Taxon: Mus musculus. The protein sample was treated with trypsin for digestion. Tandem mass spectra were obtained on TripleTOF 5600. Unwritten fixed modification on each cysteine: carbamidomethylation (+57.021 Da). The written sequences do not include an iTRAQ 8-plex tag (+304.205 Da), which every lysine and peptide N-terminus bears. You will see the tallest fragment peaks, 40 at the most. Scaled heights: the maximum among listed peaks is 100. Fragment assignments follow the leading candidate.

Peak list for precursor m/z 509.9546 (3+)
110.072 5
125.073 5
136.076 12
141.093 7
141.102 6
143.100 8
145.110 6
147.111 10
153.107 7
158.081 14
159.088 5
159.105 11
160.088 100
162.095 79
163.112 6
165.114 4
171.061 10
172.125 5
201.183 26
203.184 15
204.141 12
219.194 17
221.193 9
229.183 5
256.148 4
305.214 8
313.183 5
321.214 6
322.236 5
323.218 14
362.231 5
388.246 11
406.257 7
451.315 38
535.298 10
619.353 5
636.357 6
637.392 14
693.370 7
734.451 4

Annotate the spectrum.
451.32 → y1 +K
637.39 → y2 +W
734.45 → y3 +P
406.26 → b1 +T
535.30 → b2 +E
693.37 → b4 +TG
159.09 → W immonium

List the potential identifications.
TETGTPWK [0.99]

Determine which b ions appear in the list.
b1, b2 and b4.